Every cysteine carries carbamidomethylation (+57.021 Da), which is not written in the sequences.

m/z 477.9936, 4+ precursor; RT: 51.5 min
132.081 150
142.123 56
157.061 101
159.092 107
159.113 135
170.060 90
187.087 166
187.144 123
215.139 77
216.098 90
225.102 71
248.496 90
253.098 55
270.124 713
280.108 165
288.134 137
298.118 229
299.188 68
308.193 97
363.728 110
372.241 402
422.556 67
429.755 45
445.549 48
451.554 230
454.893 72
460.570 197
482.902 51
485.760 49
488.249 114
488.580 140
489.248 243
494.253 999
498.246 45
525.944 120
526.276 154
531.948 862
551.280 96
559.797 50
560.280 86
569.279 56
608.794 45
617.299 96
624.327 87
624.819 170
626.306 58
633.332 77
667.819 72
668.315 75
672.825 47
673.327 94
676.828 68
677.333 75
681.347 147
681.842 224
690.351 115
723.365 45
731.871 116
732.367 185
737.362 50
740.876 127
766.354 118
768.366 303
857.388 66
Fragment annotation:
y5^2 372.241
y5^3 248.496
y6^2 429.755
y8^2 559.797
y9^2 633.332
y9^3 422.556
y10^2 690.351
y10^3 460.570
y11^2 740.876
y11^3 494.253
y12^3 531.948
y5-NH3^2 363.728
y7-NH3^2 485.760
y8-NH3^2 551.280
y9-H2O^2 624.327
y9-NH3^2 624.819
y10-H2O^2 681.347
y10-NH3^2 681.842
y11-H2O^2 731.871
y11-NH3^2 732.367
b2-H2O 298.118
a2 288.134
int LT-CO 187.144
int LT 215.139
int TN 216.098
immonium W 159.092
Ranked matches:
1. EWLTNFMEDRRQRK (confidence 99%)
Molecular formula: C82H129N27O24S | Explained intensity: 53% | From protein: DNA topoisomerase 2-alpha (TOP2A, P11388) | Protein positions: 663-676 | Organism: Homo sapiens | Order not fixed by the main ion series: E1-W2, M7-E8, R10-K14

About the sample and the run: The specimen is from Homo sapiens. Recorded for this sample: strain: U2OS; treatment: untreated; time: 0 h; extract: His10-SUMO-2 conjugate purification (denaturing). The peptides result from digestion with trypsin. Spectra were acquired by HCD fragmentation.